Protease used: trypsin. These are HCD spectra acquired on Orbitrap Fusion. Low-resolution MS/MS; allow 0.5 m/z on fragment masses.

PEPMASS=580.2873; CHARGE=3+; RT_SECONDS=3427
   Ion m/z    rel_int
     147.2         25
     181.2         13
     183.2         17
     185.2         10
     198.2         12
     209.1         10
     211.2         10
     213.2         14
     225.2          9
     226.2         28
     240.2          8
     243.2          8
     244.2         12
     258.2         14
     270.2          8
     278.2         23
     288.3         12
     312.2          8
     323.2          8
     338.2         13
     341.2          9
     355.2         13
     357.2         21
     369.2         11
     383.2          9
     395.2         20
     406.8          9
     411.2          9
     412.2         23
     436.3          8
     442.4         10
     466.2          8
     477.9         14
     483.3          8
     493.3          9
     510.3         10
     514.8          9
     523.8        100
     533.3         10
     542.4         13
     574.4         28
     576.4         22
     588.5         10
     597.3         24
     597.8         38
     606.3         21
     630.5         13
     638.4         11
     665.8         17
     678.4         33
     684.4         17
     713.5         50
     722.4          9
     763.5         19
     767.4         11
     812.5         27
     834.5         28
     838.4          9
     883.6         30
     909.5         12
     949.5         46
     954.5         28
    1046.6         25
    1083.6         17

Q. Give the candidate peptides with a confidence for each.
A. QNEGVQEAAVHNALMK
Match probability: 99%

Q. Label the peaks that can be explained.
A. 713.5 y6, 883.6 y8, 954.5 y9, 226.2 b2-NH3, 812.5 y7, 147.2 y1, 412.2 b4-NH3, 278.2 y2, 576.4 y5, 606.3 y11²⁺, 1083.6 y10, 684.4 y13²⁺, 477.9 y9²⁺, 542.4 y10²⁺, 355.2 b3-NH3, 630.5 b12-H2O²⁺, 909.5 b9-H2O, 767.4 b7-H2O, 638.4 b6-H2O, 510.3 b5-H2O, 442.4 y8²⁺, 411.2 b4-H2O, 406.8 y7²⁺, 722.4 b14-H2O²⁺, 838.4 b8-H2O, 225.2 b2-H2O, 243.2 b2

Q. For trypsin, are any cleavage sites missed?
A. Zero missed sites.

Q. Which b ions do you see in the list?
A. b2.